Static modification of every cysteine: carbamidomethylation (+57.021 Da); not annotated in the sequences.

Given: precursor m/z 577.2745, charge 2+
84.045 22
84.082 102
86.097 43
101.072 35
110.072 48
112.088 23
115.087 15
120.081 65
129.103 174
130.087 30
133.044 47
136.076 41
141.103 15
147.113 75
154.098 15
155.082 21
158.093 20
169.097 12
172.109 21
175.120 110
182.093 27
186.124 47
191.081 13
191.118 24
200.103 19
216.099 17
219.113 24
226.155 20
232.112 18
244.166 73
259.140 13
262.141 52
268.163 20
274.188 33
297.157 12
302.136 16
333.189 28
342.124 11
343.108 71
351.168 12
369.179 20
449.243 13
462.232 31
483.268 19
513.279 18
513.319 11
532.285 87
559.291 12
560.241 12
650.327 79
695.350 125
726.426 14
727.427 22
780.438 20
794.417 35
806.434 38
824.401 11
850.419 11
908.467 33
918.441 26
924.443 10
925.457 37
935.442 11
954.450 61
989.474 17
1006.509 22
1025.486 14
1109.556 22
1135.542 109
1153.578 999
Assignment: QACVYGAQTR
Confidence: almost certain
Mods: only the fixed ones; Elemental formula: C47H76N16O16S; Theoretical neutral mass: 1152.5346 Da; Precursor error: -0.1 ppm; Matched intensity: 23%; Protein match: Secreted protein (SRIMR7_09430, A0ABY3YWN9); Residues: 114-123; Species: Streptomyces rimosus; Precursor neutral mass: 1152.534 Da
Interpreted peaks:
175.120: y1
532.285: y5
695.350: y6
794.417: y7
954.450: y8
1025.486: y9
200.103: b2
158.093: y1-NH3
259.140: y2-NH3
182.093: b2-H2O
342.124: b3-H2O
343.108: b3-NH3
101.072: a1
172.109: a2
84.045: immonium Q-NH3
112.088: immonium R-NH3
133.044: immonium C(cam)
136.076: immonium Y

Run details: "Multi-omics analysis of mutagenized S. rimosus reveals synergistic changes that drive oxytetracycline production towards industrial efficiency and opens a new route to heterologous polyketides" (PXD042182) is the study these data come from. Origin (species): Streptomyces rimosus subsp. rimosus. Conditions of this sample: material: cells. The proteins had been digested by trypsin. The instrument in this experiment was Q Exactive HF. Charge deconvolution was applied to those fragments whose charge was readable.